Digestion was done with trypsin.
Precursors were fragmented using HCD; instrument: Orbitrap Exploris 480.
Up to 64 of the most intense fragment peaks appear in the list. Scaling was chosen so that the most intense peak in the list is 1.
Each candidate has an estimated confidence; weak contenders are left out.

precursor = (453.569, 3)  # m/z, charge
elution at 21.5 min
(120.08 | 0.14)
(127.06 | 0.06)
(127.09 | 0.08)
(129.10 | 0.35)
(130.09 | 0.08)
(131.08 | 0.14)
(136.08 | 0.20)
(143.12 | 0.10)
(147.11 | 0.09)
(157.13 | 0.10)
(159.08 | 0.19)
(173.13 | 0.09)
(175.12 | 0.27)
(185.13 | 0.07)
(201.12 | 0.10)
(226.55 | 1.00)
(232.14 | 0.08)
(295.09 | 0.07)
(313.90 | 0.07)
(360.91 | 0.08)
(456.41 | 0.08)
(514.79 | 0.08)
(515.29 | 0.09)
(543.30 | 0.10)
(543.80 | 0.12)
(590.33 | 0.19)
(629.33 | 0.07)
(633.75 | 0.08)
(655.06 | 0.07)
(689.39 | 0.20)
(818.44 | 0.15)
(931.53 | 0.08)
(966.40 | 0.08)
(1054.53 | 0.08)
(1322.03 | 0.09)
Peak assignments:
175.12  y1 +R
232.14  y2 +G
590.33  y5 +TKE
689.39  y6 +V
818.44  y7 +E
931.53  y8 +L
514.79  y9^2 +P
543.30  y10^2 +G
629.33  y12^2 +GD
159.08  b2 +TG
131.08  a2
515.29  y9^2 M+1
543.80  y10^2 M+1
Candidate peptides: {"TGDGPLEVTKEGR": "confident, 99%"}
Molecular formula: C56H95N17O22
Monoisotopic mass: 1357.6838 Da
Intensity explained: 36%
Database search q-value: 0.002
Neutral mass: 1357.685 Da
Order taken from the database: T9-E11